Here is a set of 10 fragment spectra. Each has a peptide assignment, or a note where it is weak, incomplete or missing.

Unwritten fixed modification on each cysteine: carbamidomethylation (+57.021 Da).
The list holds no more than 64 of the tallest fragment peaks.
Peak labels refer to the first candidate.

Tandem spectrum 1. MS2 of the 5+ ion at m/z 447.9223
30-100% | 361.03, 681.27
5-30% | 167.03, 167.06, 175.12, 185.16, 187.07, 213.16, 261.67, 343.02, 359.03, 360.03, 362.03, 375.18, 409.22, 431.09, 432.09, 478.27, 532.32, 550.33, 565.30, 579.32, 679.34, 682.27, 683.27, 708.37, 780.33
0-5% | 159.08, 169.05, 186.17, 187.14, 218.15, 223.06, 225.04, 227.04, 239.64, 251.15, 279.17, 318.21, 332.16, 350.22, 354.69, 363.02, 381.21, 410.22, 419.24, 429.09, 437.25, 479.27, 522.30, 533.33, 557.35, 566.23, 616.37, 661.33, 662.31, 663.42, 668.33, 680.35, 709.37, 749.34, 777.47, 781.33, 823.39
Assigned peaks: no assignments
Proposed sequence: unassigned

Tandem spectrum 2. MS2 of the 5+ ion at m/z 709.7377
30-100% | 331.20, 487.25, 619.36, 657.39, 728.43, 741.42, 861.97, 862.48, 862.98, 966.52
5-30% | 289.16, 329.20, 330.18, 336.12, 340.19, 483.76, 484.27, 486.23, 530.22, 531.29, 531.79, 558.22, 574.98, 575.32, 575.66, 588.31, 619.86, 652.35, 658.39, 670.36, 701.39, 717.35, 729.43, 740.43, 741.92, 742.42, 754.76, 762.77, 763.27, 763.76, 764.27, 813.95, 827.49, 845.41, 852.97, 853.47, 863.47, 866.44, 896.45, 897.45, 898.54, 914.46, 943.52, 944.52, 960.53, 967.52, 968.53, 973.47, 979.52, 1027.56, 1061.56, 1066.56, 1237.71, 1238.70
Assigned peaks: no assignments
Proposed sequence: not identified

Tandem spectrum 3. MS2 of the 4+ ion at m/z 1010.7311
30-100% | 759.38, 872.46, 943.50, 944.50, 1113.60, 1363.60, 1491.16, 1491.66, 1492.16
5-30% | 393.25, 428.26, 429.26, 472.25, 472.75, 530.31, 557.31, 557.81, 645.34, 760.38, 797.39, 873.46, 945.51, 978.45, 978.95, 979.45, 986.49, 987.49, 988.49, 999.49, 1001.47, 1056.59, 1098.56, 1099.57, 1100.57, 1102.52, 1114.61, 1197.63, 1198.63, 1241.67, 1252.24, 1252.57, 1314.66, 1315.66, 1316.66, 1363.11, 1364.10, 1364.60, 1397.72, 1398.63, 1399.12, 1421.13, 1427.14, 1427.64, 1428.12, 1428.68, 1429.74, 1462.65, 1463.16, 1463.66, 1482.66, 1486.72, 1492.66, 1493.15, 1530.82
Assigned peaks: no assignments
Proposed sequence: not identified

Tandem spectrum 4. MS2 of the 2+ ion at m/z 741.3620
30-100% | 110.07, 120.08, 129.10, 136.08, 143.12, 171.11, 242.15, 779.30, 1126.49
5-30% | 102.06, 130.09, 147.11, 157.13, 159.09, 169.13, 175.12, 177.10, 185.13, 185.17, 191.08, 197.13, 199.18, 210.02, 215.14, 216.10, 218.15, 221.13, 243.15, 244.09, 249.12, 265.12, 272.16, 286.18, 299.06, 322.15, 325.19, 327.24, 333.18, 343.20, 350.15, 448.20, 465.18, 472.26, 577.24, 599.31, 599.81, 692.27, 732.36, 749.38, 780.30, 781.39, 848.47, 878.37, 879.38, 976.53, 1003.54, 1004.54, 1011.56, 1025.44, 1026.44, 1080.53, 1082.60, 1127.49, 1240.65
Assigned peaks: 147.11 [y_1 +K], 333.18 [y_2 +W], 1126.49 [y_8], 171.11 [b_1 +[+42.0106]-Q], 242.15 [b_2 +A], 878.37 [b_7], 129.10 [y_1-18], 143.12 [a_1], 327.24 [a_3], 159.09 [Imm-W], 879.38 [b_7 M+1], 1127.49 [y_8 M+1]
Proposed sequence: [+42.0106]-QALS[+79.9663]MKPRNWK as its M+1 isotope
How sure: good

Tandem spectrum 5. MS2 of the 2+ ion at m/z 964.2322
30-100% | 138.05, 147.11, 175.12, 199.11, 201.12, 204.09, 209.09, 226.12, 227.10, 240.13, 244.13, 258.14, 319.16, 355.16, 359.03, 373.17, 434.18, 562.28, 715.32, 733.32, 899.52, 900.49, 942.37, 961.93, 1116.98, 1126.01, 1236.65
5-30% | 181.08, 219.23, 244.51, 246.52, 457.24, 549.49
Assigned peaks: no assignments
Proposed sequence: none found

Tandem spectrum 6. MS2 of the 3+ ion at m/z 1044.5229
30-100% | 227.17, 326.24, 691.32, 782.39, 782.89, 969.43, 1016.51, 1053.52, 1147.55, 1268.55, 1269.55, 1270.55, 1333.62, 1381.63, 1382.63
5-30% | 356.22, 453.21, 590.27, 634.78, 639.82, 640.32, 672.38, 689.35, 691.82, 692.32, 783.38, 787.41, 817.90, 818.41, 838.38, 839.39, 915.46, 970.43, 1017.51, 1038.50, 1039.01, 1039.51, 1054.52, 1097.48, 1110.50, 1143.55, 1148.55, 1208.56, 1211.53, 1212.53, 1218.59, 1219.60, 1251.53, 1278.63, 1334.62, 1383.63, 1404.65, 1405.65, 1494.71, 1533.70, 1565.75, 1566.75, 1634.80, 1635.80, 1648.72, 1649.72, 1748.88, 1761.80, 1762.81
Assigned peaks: no assignments
Proposed sequence: no confident match

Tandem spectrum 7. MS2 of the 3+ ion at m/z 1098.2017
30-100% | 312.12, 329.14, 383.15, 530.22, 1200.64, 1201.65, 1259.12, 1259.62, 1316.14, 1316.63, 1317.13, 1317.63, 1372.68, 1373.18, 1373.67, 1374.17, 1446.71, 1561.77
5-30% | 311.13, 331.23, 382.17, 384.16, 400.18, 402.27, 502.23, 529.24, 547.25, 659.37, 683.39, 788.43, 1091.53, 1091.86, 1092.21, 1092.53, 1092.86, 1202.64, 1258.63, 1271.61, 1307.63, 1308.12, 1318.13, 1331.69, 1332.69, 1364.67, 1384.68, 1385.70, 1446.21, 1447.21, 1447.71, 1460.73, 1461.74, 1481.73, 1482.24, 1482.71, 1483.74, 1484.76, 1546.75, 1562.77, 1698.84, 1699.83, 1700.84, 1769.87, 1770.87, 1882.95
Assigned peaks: no assignments
Proposed sequence: unknown

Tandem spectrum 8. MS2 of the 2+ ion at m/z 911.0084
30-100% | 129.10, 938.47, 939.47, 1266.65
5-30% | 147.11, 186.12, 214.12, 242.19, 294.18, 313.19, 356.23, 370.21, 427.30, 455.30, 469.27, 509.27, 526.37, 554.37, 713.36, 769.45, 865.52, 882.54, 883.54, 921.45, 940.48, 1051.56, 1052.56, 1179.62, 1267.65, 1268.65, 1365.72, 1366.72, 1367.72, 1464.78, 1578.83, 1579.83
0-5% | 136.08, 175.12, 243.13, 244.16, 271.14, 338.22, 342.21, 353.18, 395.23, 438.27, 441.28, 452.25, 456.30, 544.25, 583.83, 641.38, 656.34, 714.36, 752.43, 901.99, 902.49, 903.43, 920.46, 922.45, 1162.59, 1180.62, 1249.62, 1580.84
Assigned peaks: no assignments
Proposed sequence: no peptide assigned

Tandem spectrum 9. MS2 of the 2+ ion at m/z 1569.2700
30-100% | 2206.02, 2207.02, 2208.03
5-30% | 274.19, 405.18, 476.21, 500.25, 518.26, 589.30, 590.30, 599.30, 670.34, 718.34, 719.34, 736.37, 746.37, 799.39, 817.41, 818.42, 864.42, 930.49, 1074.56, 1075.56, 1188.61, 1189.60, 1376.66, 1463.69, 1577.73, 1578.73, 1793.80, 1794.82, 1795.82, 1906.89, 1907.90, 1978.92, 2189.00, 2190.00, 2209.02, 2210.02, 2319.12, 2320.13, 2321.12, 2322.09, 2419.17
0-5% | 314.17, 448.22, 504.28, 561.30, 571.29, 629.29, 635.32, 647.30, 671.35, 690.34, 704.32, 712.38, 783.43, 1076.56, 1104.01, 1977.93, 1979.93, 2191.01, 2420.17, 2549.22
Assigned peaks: no assignments
Proposed sequence: unassigned

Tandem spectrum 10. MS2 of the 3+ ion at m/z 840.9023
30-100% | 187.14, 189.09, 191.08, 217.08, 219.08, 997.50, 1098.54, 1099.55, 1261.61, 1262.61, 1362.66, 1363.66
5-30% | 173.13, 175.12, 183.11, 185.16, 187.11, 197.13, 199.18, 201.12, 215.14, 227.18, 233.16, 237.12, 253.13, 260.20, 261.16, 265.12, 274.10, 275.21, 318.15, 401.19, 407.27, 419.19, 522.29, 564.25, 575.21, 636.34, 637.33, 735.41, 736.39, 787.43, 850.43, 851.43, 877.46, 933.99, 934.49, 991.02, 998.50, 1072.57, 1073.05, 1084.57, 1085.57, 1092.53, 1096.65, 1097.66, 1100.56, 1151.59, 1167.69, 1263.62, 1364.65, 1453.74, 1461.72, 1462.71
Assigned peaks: no assignments
Proposed sequence: no reliable match

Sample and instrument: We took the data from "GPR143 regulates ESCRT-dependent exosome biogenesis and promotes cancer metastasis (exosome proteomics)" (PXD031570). Sampled organism(s): Homo sapiens. Acquisition instrument: Q Exactive. Low-resolution MS/MS; allow 0.5 m/z on fragment masses.